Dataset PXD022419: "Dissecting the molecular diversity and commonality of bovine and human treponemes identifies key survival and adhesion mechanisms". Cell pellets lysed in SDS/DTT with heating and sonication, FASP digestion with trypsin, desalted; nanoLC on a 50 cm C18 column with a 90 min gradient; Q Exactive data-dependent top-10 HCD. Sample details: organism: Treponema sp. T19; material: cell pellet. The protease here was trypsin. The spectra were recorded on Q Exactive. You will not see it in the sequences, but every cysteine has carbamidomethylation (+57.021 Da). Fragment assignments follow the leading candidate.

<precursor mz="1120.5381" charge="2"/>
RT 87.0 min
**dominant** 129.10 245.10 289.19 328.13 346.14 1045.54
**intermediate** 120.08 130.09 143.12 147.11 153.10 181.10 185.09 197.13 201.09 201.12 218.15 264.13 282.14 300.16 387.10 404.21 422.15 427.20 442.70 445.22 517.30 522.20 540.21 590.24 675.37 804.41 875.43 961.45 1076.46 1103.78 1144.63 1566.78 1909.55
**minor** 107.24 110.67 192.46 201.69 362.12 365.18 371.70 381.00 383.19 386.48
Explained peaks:
- y1, 147.11
- y2, 218.15
- y3, 289.19
- y4, 404.21
- y5, 517.30
- y7, 675.37
- y8, 804.41
- y11, 1045.54
- y12, 1144.63
- y1-18, 129.10
- y1-17, 130.09
- y2-17, 201.12
- a3, 300.16
- TPM[Oxidation]-18 internal, 328.13
- TPM[Oxidation] internal, 346.14
- CNF internal, 422.15
- imm F, 120.08
Sequence: ETPM[Oxidation]TVCNFVGLAEGTLDAAK
Assignment confidence: very high, 99%
Elemental formula: C95H154N24O34S2; Calculated monoisotopic mass: 2239.0501 Da; Mass error: +5.2 ppm; Matched intensity: 54%; Backbone bonds with an ion: 9 of 20; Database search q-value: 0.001; Precursor neutral mass: 2239.062 Da